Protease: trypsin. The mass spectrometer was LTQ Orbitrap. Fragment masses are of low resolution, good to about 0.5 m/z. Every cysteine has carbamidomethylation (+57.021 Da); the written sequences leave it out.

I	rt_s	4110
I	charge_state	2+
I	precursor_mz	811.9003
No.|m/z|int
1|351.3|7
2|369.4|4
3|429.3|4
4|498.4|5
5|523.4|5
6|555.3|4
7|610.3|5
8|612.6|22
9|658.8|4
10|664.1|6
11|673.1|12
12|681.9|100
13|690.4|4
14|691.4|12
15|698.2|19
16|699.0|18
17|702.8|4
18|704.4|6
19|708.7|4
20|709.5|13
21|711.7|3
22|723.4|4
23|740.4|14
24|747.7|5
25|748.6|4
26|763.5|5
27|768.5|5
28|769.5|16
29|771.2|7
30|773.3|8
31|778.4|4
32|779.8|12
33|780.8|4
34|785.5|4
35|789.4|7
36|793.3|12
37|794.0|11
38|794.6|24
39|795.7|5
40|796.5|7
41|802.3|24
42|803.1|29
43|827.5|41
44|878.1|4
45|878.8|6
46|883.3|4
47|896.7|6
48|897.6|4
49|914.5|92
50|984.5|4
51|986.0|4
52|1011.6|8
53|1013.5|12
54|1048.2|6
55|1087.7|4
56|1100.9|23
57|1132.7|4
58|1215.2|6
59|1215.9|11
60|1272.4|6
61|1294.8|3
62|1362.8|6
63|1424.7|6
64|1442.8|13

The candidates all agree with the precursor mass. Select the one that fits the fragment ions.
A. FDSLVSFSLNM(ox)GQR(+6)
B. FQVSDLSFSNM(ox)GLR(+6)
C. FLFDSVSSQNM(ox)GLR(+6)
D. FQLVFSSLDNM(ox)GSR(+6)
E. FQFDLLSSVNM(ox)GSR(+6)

Best fit: C
How many b and y ions does each candidate match? 5 for A, 9 for B, 19 for C, 1 for D and 1 for E.

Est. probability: 99%
Peak labels:
y3: 351.3
y4: 498.4
y5: 612.6
y6: 740.4
y7: 827.5
y8: 914.5
y9: 1013.5
y12: 1362.8
y12++: 681.9
b4: 523.4
b5: 610.3
b6: 709.5
b7: 796.5
b9: 1011.6
b13: 1442.8
y6-NH3: 723.4
y8-H2O: 896.7
y12-H2O++: 673.1
b6-H2O: 691.4
b7-H2O: 778.4
b13-H2O: 1424.7
a7: 768.5
parent-H2O++: 803.1
y8-H2O 13C: 897.6